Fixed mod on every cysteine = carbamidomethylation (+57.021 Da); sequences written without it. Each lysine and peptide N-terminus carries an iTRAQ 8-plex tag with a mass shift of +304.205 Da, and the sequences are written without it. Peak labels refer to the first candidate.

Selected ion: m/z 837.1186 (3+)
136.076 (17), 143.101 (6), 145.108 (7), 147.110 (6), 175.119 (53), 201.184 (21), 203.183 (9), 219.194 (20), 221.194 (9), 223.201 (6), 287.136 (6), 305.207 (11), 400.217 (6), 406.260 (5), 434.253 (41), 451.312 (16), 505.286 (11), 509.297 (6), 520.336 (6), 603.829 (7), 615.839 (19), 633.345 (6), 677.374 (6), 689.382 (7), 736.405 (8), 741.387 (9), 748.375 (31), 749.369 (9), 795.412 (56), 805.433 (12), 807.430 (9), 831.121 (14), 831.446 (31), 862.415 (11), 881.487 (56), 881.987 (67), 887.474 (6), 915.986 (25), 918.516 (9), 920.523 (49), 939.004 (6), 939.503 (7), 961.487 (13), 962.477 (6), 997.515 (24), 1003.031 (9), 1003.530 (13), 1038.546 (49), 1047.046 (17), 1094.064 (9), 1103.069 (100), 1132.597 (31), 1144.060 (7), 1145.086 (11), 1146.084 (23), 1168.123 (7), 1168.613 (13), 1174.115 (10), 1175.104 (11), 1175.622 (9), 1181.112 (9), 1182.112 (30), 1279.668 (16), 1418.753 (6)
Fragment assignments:
- 136.076: imm(Y)
- 175.119: y1
- 287.136: y2-NH3
- 400.217: y3-NH3
- 406.260: a1
- 434.253: b1
- 505.286: b2
- 615.839: b8(2+)
- 633.345: b3
- 689.382: b9(2+)
- 736.405: y6
- 748.375: b4
- 795.412: b11(2+)
- 807.430: y7
- 831.121: precursor-H2O(3+)
- 831.446: precursor-NH3(3+)
- 862.415: b5
- 881.487: y15(2+)
- 881.987: y15(2+) M+1
- 887.474: b13(2+)
- 915.986: b14(2+)
- 920.523: y8
- 939.004: y16(2+)
- 939.503: y16(2+) M+1
- 961.487: b6
- 997.515: b15(2+)
- 1003.031: y17(2+)
- 1003.530: y17(2+) M+1
- 1038.546: y18(2+)
- 1047.046: b16(2+)
- 1132.597: y10
- 1168.123: b18(2+)
- 1279.668: y11
- 1418.753: y12-NH3
Candidates, best first:
1. EAQDNVIRFPDIAGYVLER, confident
Modifications: only the fixed ones
Error: +2.4 ppm
Bond coverage: 15 of 18
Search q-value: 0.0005
Species: Phaeodactylum tricornutum

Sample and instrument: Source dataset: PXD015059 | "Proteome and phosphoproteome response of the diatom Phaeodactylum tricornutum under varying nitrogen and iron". Sample: Phaeodactylum tricornutum. Experimental condition: material: cells. enzyme=trypsin. Instrument | LTQ Orbitrap Velos.